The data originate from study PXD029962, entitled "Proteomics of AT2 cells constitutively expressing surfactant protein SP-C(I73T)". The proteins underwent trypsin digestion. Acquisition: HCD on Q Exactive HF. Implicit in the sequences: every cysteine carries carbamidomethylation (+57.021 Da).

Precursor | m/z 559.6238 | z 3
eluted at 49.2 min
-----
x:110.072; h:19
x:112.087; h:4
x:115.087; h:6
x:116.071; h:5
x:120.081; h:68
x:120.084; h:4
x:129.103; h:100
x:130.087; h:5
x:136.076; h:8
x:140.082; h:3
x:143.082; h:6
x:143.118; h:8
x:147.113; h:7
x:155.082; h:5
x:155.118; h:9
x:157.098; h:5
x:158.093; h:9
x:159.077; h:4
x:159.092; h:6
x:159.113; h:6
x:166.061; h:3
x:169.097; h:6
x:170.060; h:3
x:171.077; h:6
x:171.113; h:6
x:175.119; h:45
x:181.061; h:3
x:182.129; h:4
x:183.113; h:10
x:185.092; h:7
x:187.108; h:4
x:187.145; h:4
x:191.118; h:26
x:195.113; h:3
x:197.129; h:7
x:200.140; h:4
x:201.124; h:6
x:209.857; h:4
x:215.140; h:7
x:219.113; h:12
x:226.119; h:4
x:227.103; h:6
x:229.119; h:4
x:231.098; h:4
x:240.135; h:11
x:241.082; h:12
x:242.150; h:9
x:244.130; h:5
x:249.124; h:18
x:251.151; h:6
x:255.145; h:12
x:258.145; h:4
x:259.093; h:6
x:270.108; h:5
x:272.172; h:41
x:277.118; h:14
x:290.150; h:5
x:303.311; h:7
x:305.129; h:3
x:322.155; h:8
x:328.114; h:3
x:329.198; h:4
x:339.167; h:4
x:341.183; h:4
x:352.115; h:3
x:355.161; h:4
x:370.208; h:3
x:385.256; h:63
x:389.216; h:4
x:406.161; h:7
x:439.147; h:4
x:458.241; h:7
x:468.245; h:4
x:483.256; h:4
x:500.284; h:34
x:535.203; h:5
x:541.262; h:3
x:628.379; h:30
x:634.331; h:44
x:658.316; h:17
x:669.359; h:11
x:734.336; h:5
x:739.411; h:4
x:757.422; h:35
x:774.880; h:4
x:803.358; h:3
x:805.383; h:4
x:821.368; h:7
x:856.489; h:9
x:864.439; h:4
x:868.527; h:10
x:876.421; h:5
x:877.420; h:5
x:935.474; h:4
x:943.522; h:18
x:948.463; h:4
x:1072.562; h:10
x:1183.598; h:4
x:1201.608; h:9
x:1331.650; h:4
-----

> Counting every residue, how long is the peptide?
Its length is 14 residues.

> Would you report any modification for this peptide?
No, there is none to report.

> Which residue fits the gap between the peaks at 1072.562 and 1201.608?
A difference of 129.046 is observed; it matches glutamate (E), residue mass 129.043.

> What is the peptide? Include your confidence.
* KAFEEESVEKDIPR (99%)

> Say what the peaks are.
112.087 (imm(R-NH3)) | 120.081 (imm(F)) | 158.093 (y1-NH3) | 159.113 (internal SV-CO) | 169.097 (internal SV-H2O) | 175.119 (y1) | 182.129 (b2-H2O) | 183.113 (b2-NH3) | 187.108 (internal SV) | 191.118 (internal AF-CO) | 200.140 (b2) | 201.124 (internal VE-CO) | 219.113 (internal AF) | 229.119 (internal VE) | 231.098 (internal EE-CO) | 240.135 (internal EK-H2O) | 241.082 (internal EE-H2O) | 244.130 (internal KD) | 249.124 (internal FE-CO) | 255.145 (y2-NH3) | 258.145 (internal EK) | 259.093 (internal EE) | 272.172 (y2) | 277.118 (internal FE) | 329.198 (b3-H2O) | 370.208 (y6-H2O 2+) | 385.256 (y3) | 406.161 (internal FEE) | 458.241 (b4-H2O) | 483.256 (y4-NH3) | 500.284 (y4) | 535.203 (internal FEEE) | 628.379 (y5) | 734.336 (b6) | 739.411 (y6-H2O) | 757.422 (y6) | 774.880 (y13 2+) | 803.358 (b7-H2O) | 821.368 (b7) | 856.489 (y7) | 943.522 (y8) | 1072.562 (y9) | 1183.598 (y10-H2O) | 1201.608 (y10)

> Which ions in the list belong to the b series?
b2, b6 and b7.

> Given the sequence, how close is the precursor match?
Error in ppm: +4.7 (calculated m/z 559.6212).